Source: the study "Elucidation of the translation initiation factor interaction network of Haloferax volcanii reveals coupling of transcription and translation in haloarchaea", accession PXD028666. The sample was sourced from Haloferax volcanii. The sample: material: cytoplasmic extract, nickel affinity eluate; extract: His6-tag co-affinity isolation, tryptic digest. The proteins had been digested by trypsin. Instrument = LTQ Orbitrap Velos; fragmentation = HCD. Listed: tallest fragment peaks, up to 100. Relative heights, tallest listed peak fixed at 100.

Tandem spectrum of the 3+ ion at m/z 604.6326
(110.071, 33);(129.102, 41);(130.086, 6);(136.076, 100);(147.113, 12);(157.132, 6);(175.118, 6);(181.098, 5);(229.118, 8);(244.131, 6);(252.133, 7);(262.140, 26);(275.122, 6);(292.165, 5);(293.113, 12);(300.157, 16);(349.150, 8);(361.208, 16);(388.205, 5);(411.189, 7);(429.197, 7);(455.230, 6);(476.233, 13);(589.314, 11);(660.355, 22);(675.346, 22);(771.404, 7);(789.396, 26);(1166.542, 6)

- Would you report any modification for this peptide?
  Nope.

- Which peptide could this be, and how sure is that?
  GGYKPTANAYEALDVDK (99%)

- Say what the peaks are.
  immonium Y at 136.076 | y1-H2O at 129.102 | b8 at 789.396 | y2 at 262.140 | y6 at 660.355 | b7 at 675.346 | y3 at 361.208 | internal ALD at 300.157 | y4 at 476.233 | y1 at 147.113 | internal YE at 293.113 | y5 at 589.314 | internal LD at 229.118 | internal NAY at 349.150 | b5^2 at 252.133 | internal EALD at 429.197 | y1-NH3 at 130.086 | y2-H2O at 244.131 | internal YK at 292.165

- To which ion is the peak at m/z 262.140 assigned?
  m/z 262.140 corresponds to y2, i.e. the last 2 residues (DK), charge 1+.

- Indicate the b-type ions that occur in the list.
  b5, b7 and b8.